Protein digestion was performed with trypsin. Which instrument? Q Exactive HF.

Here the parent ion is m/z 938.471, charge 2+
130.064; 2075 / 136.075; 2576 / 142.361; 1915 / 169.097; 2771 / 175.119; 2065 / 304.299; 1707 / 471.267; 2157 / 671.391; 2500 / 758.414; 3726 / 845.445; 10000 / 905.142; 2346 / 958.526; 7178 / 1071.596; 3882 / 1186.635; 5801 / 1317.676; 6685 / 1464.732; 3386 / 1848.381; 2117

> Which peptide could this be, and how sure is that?
1. WGPAFMDLLSSLSPAAGR (prob. 0.99)

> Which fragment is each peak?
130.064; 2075 ? / 136.075; 2576 ? / 142.361; 1915 ? / 169.097; 2771 int(PA) / 175.119; 2065 y1 / 304.299; 1707 ? / 471.267; 2157 y5 / 671.391; 2500 y7 / 758.414; 3726 y8 / 845.445; 10000 y9 / 905.142; 2346 ? / 958.526; 7178 y10 / 1071.596; 3882 y11 / 1186.635; 5801 y12 / 1317.676; 6685 y13 / 1464.732; 3386 y14 / 1848.381; 2117 ?